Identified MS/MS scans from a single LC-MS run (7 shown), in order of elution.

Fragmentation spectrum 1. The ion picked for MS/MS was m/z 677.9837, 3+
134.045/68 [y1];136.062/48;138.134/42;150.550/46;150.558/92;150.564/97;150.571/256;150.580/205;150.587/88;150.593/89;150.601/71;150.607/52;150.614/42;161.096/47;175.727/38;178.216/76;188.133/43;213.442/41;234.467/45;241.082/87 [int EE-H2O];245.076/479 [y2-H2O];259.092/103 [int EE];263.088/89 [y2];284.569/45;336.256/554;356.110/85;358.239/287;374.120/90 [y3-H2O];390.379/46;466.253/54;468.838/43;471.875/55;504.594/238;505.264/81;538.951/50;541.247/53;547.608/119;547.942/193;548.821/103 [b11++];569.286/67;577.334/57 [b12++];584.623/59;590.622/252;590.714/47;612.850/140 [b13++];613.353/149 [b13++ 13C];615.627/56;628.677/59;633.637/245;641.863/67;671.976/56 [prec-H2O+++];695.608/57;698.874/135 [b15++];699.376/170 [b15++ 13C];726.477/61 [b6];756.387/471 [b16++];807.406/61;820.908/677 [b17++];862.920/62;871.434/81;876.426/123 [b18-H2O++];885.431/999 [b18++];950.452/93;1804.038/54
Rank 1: RKNAKKGQGGAGAGDDEEED
How sure: 0.90

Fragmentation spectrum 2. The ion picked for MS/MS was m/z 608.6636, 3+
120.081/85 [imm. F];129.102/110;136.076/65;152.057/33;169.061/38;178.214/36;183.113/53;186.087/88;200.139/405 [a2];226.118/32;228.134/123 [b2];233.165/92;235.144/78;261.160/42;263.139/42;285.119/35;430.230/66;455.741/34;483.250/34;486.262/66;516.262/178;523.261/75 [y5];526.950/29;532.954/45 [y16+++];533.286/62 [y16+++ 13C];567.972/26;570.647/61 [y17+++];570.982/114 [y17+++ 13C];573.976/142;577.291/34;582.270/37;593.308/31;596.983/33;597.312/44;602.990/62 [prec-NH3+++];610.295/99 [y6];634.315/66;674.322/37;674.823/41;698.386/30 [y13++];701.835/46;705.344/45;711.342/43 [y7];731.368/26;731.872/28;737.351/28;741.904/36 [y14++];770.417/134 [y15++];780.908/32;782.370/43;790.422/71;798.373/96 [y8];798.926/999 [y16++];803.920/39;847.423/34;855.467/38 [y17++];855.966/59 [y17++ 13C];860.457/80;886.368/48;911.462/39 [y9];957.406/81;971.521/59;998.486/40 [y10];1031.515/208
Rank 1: NLGGSKRISISTSGGSFR
How sure: 0.99

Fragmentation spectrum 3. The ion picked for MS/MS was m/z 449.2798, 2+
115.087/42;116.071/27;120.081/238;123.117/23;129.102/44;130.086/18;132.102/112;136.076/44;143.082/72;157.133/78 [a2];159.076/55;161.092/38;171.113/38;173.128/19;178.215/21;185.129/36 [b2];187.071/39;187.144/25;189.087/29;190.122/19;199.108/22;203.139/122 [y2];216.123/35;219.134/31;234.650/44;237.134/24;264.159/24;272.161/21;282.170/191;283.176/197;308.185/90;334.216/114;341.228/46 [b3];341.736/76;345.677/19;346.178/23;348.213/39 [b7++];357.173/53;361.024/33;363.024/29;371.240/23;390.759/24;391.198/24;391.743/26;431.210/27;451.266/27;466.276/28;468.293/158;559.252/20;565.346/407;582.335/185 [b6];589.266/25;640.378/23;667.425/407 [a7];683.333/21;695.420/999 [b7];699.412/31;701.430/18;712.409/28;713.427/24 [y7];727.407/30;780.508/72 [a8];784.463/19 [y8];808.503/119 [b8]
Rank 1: LARPSGLLA
How sure: 0.99
Another precursor seems to contribute: DAFPPPRV/2 at m/z 449.74, with b2 187.071, y3 371.240, y4 468.293, y5 565.346, y6 712.409

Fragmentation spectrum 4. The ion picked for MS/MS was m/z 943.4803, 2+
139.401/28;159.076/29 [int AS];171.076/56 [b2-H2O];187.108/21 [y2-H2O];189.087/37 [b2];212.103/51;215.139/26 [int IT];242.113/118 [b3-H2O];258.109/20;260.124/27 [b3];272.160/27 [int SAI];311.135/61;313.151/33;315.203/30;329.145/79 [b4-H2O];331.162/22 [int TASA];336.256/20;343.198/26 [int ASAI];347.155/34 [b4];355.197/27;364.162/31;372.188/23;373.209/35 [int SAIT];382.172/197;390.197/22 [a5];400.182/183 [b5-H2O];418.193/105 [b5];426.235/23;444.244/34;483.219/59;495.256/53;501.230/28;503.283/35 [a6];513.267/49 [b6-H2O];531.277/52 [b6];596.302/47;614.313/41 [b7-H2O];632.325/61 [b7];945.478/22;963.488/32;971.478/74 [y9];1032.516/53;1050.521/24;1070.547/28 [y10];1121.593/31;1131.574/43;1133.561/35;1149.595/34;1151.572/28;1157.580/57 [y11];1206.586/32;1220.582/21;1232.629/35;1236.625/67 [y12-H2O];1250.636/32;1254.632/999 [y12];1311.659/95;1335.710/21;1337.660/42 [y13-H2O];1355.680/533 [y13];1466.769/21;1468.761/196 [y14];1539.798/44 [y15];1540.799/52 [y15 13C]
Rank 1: STASAITPSVSRTSFTSVS
How sure: 0.99

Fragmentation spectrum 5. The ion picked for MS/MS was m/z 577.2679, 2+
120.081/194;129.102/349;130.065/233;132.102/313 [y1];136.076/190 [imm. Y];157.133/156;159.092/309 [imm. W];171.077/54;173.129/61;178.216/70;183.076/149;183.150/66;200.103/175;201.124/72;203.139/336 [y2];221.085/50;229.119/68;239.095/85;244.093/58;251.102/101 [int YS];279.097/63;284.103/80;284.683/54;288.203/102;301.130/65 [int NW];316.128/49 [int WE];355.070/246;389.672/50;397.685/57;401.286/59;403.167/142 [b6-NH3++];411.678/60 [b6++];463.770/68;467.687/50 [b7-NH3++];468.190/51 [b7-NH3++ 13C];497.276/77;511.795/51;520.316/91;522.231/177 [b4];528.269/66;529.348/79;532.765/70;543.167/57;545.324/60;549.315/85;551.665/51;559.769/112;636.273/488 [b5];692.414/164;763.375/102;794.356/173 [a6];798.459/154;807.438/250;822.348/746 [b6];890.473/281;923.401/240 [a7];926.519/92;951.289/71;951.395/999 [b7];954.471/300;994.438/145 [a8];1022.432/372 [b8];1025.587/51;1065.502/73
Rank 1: RYSDNWEAI
How sure: 0.99

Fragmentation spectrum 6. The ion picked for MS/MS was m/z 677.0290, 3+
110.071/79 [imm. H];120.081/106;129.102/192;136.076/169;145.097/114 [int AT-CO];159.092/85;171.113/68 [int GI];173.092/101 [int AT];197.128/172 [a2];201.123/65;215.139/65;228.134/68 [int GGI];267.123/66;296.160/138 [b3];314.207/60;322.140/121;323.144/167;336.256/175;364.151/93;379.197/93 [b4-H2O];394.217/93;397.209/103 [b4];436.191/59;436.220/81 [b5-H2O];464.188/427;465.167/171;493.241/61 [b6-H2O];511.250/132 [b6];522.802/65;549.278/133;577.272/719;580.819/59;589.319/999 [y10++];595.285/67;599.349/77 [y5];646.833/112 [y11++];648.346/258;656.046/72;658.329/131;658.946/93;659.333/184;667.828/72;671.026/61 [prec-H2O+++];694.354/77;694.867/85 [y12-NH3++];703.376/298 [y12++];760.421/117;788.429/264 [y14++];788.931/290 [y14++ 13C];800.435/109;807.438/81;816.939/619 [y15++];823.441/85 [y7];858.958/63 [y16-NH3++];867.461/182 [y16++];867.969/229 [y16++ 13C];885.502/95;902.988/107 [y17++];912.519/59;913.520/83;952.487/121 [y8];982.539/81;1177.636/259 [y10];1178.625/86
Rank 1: [Gln->pyro-Glu]-QIATGGIIDPKESHRLPVD
How sure: 0.99

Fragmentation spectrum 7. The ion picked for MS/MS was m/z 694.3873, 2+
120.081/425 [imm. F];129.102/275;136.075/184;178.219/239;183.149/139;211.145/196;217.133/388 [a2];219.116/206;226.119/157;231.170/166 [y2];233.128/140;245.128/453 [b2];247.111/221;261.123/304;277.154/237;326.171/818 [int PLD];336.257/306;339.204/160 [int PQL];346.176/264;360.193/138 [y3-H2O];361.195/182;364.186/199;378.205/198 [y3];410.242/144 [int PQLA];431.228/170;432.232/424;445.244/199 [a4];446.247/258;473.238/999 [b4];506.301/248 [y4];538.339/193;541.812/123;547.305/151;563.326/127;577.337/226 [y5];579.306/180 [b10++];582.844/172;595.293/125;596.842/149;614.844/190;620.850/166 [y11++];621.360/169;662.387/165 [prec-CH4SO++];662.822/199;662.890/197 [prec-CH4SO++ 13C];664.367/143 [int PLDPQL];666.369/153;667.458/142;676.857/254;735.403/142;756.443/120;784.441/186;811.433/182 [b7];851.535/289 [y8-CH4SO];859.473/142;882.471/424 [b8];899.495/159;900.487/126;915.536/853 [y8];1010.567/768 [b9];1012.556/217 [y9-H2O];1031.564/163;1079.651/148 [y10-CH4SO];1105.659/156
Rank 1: FPLDPQLAKM[Oxidation]VI
How sure: 0.99

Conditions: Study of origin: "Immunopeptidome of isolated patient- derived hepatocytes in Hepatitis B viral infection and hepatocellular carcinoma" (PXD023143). Organism of origin: Homo sapiens. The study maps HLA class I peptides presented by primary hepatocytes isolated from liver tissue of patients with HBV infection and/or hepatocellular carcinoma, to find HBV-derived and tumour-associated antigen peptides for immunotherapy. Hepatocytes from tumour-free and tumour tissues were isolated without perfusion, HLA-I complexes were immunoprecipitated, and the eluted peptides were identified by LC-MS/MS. Sample details: extract: HLA-I bound peptides (immunoprecipitation). These are peptides measured without any protease digest. These are HCD spectra acquired on Orbitrap Fusion Lumos.